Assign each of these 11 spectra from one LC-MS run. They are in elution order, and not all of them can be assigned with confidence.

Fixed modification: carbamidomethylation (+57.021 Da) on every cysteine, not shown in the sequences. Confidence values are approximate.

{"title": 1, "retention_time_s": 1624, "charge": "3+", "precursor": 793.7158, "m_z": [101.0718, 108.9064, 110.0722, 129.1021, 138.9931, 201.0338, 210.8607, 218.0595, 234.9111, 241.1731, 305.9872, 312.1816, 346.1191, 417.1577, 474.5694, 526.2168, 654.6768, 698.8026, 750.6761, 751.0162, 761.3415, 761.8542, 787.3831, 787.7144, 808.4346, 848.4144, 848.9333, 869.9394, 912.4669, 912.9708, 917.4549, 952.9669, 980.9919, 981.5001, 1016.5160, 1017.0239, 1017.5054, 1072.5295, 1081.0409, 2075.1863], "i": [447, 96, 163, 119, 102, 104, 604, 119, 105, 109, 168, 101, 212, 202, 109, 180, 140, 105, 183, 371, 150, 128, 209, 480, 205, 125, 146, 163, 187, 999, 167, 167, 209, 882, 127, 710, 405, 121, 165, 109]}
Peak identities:
  808.4346 y6
  912.4669 y15²⁺
  980.9919 y16²⁺ +H
  1016.5160 y17²⁺ +A
  218.0595 b2 +GC
  346.1191 b3 +Q
  417.1577 b4 +A
  129.1021 y1-H2O
  787.3831 precursor-NH3³⁺
  101.0718 imm. Q
  110.0722 imm. H
  787.7144 precursor-NH3³⁺ 13C
  912.9708 y15²⁺ 13C
  981.5001 y16²⁺ 13C
  1017.0239 y17²⁺ 13C
Candidates:
* GCQAHSTTILNRDDEQTFRK picked at isotope +2 (confidence 0.85)
* GCQAHSTTILN[Deamidated]RDDEQTFRK picked at isotope +1 (confidence 0.05)
Either deamidation, or the instrument picked a heavier isotope.
Molecular formula: C97H157N33O35S | Residues whose order the peaks leave open: G1-C2, S6-D14, E15-K20

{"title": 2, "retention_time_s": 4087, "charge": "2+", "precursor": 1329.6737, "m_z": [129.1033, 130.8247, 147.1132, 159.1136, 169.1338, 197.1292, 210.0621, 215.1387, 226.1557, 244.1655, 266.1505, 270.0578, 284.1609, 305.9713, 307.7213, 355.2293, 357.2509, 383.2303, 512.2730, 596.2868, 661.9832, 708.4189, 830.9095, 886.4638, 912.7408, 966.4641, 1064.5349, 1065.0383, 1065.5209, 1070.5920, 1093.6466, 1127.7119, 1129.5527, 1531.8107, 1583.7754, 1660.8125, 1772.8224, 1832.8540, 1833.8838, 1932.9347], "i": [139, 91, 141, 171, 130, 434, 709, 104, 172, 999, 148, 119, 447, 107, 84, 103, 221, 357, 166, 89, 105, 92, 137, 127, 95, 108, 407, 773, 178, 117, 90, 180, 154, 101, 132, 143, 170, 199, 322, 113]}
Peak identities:
  147.1132 y1 +K
  244.1655 y2 +P
  357.2509 y3 +L
  886.4638 y7
  1070.5920 y9 +AL
  1660.8125 y14
  830.9095 y14²⁺
  1832.8540 y16 +GD
  966.4641 y17²⁺ +V
  1064.5349 y19²⁺ +PV
  215.1387 b2 +LT
  129.1033 y1-H2O
  226.1557 y2-H2O
  197.1292 b2-H2O
  284.1609 b3-H2O
  383.2303 b4-H2O
  512.2730 b5-H2O
  1065.0383 y19²⁺ 13C
Candidates:
* LTSVEPVVGDESNPYALREEDLPK picked at isotope +1 (confidence 0.90)
Molecular formula: C116H185N29O42 | Residues whose order the peaks leave open: L1-T2, S3-E5, P6-V7, G9-D10, E11-Y15, A16-L17, R18-D21

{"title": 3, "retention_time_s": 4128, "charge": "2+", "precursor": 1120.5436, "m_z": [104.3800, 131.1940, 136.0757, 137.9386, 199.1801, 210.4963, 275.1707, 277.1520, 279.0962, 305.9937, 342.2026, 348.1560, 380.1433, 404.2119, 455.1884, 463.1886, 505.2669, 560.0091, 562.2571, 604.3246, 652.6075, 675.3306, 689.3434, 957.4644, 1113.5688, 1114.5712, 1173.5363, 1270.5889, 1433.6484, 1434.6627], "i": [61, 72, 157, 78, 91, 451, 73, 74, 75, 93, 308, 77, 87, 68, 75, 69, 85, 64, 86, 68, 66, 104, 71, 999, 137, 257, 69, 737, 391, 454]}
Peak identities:
  275.1707 y3 +GAK
  404.2119 y4 +E
  957.4644 y9
  1173.5363 y11 +TD
  1270.5889 y12 +P
  1433.6484 y13 +Y
  342.2026 b3 +LLD
  505.2669 b4 +Y
  689.3434 b6-H2O
  199.1801 a2
  279.0962 int. DY
  380.1433 int. DYT
  455.1884 int. DPQN
  136.0757 imm. Y
  1434.6627 y13 13C
Candidates:
* LLDYTTVYPTDPQNDVEGAK picked at isotope +1 (confidence 0.90)
Molecular formula: C99H151N23O36 | Residues whose order the peaks leave open: L1-D3, T5-V7, T10-D11, P12-V16, G18-K20

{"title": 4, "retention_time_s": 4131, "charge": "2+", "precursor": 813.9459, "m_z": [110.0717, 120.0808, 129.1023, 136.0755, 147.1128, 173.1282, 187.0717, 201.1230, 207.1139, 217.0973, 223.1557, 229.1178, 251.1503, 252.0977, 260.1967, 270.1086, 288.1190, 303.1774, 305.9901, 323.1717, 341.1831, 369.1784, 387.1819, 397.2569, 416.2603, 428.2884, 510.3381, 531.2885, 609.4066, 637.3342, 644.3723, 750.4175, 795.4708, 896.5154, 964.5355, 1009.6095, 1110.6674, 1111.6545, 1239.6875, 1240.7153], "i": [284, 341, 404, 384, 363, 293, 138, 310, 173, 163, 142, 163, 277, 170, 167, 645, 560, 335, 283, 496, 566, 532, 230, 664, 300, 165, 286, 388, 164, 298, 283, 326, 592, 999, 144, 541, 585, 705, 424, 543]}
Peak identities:
  147.1128 y1 +K
  260.1967 y2 +I
  397.2569 y3 +H
  510.3381 y4 +I
  609.4066 y5 +V
  795.4708 y7 +GE
  896.5154 y8 +T
  1009.6095 y9 +L
  1110.6674 y10 +T
  1239.6875 y11 +E
  187.0717 b2 +EG
  288.1190 b3 +T
  387.1819 b4 +V
  129.1023 y1-H2O
  270.1086 b3-H2O
  369.1784 b4-H2O
  173.1282 int. TV-CO
  201.1230 int. TV
  223.1557 int. IH-CO
  229.1178 int. VE
  251.1503 int. IH
  110.0717 imm. H
Candidates:
* EGTVETLTGEVIHIK picked at isotope +1 (confidence 0.99)
Molecular formula: C71H120N18O25 | Residues whose order the peaks leave open: E1-G2, G9-E10

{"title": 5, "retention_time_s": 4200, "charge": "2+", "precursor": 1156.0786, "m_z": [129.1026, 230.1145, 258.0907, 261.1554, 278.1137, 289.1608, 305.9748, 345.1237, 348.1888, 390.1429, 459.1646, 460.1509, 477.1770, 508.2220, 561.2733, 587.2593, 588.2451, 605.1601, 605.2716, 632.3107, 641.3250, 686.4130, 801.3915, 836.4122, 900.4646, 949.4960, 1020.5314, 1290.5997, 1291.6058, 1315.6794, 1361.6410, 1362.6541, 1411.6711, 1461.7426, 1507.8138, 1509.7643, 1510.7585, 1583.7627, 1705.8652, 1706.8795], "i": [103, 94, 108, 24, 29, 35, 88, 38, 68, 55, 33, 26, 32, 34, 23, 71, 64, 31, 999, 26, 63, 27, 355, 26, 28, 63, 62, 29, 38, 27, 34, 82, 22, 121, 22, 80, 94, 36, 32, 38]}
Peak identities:
  261.1554 y2 +NK
  348.1888 y3 +S
  508.2220 y4 +C
  605.2716 y5 +P
  801.3915 y7 +PV
  900.4646 y8 +V
  1290.5997 y11 +FEN
  1361.6410 y12 +A
  836.4122 b7
  949.4960 b8 +L
  1020.5314 b9 +A
  1509.7643 b13
  1705.8652 b15 +PV
  129.1026 y1-H2O
  587.2593 y5-H2O
  588.2451 y5-NH3
  258.0907 int. PC
  278.1137 int. NY
  345.1237 int. PCS
  459.1646 int. PCSN
  1291.6058 y11 13C
  1362.6541 y12 13C
  1510.7585 b13 13C
  1706.8795 b15 13C
Candidates:
* KLNYTSELAFENVPVPCSNK picked at isotope +1 (confidence 0.85)
* none of these (confidence 0.15)
Molecular formula: C102H160N26O33S | Residues whose order the peaks leave open: K1-E7, F10-N12, P14-V15, N19-K20

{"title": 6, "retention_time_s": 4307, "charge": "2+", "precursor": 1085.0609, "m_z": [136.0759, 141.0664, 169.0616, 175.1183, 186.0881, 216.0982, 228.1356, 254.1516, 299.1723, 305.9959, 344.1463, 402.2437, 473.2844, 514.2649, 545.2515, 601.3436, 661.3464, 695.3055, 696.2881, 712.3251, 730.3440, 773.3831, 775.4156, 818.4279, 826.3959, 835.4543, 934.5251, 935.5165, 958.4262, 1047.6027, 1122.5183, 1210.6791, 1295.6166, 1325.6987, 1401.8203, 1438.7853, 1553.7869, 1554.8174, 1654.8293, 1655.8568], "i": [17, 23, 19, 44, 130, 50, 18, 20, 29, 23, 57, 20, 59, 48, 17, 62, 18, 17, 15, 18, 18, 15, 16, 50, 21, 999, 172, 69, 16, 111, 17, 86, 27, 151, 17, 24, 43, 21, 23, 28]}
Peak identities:
  175.1183 y1 +R
  402.2437 y3 +NI
  473.2844 y4 +A
  601.3436 y5 +Q
  835.4543 y7 +PH
  934.5251 y8 +V
  1047.6027 y9 +L
  1210.6791 y10 +Y
  1325.6987 y11 +D
  1438.7853 y12 +I
  186.0881 b2 +AN
  299.1723 b3 +L
  514.2649 b5 +NT
  730.3440 b7 +TD
  818.4279 y7-NH3
  169.0616 b2-NH3
  712.3251 b7-H2O
  826.3959 b8-NH3
  216.0982 int. NT
  228.1356 int. NL
  344.1463 int. DID
  661.3464 int. PHQANI
  136.0759 imm. Y
Candidates:
* ANLNTTDIDYLVPHQANIR picked at isotope +1 (confidence 0.99)
Molecular formula: C94H150N28O31 | Residues whose order the peaks leave open: A1-N2, N4-T5, T6-D7, P13-H14, N17-I18

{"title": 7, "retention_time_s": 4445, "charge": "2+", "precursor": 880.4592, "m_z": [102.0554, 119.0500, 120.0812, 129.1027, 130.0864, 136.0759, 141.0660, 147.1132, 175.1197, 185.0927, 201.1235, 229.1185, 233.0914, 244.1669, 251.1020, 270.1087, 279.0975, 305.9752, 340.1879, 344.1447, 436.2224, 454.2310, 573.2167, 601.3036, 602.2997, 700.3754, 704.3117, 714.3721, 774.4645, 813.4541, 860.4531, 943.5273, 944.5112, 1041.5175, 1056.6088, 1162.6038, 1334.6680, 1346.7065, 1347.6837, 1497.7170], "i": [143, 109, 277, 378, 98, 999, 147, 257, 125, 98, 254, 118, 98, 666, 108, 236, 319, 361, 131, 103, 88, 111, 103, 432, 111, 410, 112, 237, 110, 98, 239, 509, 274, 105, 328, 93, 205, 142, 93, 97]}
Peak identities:
  147.1132 y1 +K
  244.1669 y2 +P
  943.5273 y8
  1056.6088 y9 +I
  704.3117 b7
  129.1027 y1-H2O
  130.0864 y1-NH3
  141.0660 b2-H2O
  270.1087 b3-H2O
  573.2167 b6-H2O
  454.2310 int. EN[Ammonia-loss]VK
  102.0554 imm. E
  120.0812 imm. F
Candidates:
* GTETSDLIFEN[Ammonia-loss]VKVPK (confidence 0.35)
* none of these (confidence 0.65)

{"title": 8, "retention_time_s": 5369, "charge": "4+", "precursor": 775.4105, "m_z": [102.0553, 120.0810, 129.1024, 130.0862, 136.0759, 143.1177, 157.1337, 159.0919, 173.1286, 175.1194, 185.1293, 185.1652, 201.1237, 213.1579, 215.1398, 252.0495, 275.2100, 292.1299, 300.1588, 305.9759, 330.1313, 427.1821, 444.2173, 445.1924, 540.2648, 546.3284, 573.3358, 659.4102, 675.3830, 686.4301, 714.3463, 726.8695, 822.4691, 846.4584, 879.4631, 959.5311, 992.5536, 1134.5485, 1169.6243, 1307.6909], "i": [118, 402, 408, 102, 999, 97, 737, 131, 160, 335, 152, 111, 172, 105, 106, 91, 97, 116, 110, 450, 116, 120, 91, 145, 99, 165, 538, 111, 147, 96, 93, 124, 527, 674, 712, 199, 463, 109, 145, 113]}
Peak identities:
  275.2100 y2 +KK
  546.3284 y5 +GDV
  659.4102 y6 +L
  822.4691 y7 +Y
  726.8695 y14²⁺
  185.1293 b2 +AL
  300.1588 b3 +D
  1169.6243 b11
  129.1024 y1-H2O
  130.0862 y1-NH3
  157.1337 a2
  330.1313 int. DDV
  102.0553 imm. E
  136.0759 imm. Y
Candidates:
* ALDDVVIKEGEYISIDGSTGNVYLGDVKK picked at isotope +1 (confidence 0.90)
Molecular formula: C137H221N33O48 | Residues whose order the peaks leave open: A1-L2, D4-E11, Y12-I15, D16-V22, G25-V27

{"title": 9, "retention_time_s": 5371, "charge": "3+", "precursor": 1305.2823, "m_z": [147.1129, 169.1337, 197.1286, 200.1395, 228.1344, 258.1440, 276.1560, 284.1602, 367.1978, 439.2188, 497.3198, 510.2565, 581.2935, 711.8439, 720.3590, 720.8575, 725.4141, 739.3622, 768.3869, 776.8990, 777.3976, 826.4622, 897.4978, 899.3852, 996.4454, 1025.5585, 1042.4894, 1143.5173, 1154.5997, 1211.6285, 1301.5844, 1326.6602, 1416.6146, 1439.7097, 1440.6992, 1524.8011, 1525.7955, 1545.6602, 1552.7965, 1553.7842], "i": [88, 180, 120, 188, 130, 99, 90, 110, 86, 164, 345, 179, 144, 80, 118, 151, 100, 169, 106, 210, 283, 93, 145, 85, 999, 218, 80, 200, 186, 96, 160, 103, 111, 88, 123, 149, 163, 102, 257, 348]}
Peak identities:
  147.1129 y1 +K
  276.1560 y2 +E
  439.2188 y3 +Y
  510.2565 y4 +A
  581.2935 y5 +A
  739.3622 y7 +GT
  899.3852 y8 +C
  996.4454 y9 +P
  1143.5173 y10 +F
  1301.5844 y12 +GT
  1416.6146 y13 +D
  1545.6602 y14 +E
  228.1344 b2 +NI
  497.3198 b4 +LR
  725.4141 b6 +PM
  826.4622 b7 +T
  897.4978 b8 +A
  1025.5585 b9 +Q
  1154.5997 b10 +E
  1211.6285 b11 +G
  1439.7097 b13 +NN
  720.3590 b13²⁺
  1552.7965 b14 +L
  776.8990 b14²⁺
  258.1440 y2-H2O
  711.8439 b13-NH3²⁺
  768.3869 b14-NH3²⁺
  200.1395 a2
  1524.8011 a14
  169.1337 int. PV-CO
  197.1286 int. PV
  284.1602 int. PVS
  720.8575 b13²⁺ 13C
  777.3976 b14²⁺ 13C
  1525.7955 a14 13C
Candidates:
* NILRPMTAQEGNNLPVSTFN[Deamidated]GIEDGTFPCGTAAYEK (confidence 0.90)
Molecular formula: C169H261N45O58S2 | Residues whose order the peaks leave open: N1-I2, L3-R4, P5-M6, P15-I22, G25-T26, G30-T31

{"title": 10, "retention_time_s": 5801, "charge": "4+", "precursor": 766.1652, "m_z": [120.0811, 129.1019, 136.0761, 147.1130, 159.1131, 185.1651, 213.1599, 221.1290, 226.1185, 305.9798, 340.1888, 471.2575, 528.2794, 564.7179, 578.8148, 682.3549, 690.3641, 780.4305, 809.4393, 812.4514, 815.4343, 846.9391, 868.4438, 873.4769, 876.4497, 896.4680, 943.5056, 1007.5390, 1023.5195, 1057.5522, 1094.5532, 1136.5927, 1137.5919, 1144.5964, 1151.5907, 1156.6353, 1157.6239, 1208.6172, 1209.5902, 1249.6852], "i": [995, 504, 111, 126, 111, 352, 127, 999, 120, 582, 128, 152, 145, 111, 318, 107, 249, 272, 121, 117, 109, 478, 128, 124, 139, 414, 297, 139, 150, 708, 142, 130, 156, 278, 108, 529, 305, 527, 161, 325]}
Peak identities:
  147.1130 y1 +K
  868.4438 y7
  1094.5532 y9 +PE
  1151.5907 y10 +G
  1208.6172 y11 +G
  846.9391 y17²⁺
  896.4680 y18²⁺ +V
  943.5056 b9
  1057.5522 b10 +N
  1156.6353 b11 +V
  578.8148 b11²⁺
  129.1019 y1-H2O
  1144.5964 y11-CH4SO
  226.1185 b2-H2O
  340.1888 b3-NH3
  185.1651 int. LV-CO
  213.1599 int. LV
  120.0811 imm. F
Candidates:
* KDLVSLTDANVIVSGGLGLGGPEGFEM[Oxidation]LKK picked at isotope +1 (confidence 0.90)
Molecular formula: C135H226N34O44S | Residues whose order the peaks leave open: K1-A9, S14-L19, P22-E23, G24-K29

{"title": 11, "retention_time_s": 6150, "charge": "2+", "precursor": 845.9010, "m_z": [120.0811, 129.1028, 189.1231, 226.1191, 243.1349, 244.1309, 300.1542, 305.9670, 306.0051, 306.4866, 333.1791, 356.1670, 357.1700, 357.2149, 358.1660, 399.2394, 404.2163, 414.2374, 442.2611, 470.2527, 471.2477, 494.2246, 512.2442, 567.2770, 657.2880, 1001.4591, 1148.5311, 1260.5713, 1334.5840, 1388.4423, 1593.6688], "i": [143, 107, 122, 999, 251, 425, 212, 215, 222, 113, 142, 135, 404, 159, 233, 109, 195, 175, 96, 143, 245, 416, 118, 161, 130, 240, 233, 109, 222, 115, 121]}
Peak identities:
  333.1791 y3 +ADK
  404.2163 y4 +A
  567.2770 y5 +Y
  1001.4591 y9
  1148.5311 y10 +F
  1334.5840 y12 +GE
  244.1309 b2 +[Carbamyl]-SL
  357.2149 b3 +L
  414.2374 b4 +G
  129.1028 y1-H2O
  226.1191 b2-H2O
  300.1542 int. LGE
  120.0811 imm. F
Candidates:
* [Carbamyl]-SLLGEFSEAFYAADK (confidence 0.90)
Molecular formula: C77H111N17O26 | Residues whose order the peaks leave open: S1-L2, S7-F10, A13-K15

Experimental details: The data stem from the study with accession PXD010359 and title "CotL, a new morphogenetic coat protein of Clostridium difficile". Sample: Clostridioides difficile 630. The study characterises CotL, a spore coat protein of Clostridioides difficile needed for assembly of the spore coat and exosporium. Shotgun proteomics of purified spores was used to identify spore proteins. Only one run, from strain 630 spores, is deposited here. Recorded for this sample: strain: 630; material: spores; extract: total spore proteins, urea 8 M. The proteins had been digested by trypsin. Instrument = Q Exactive HF; fragmentation = HCD.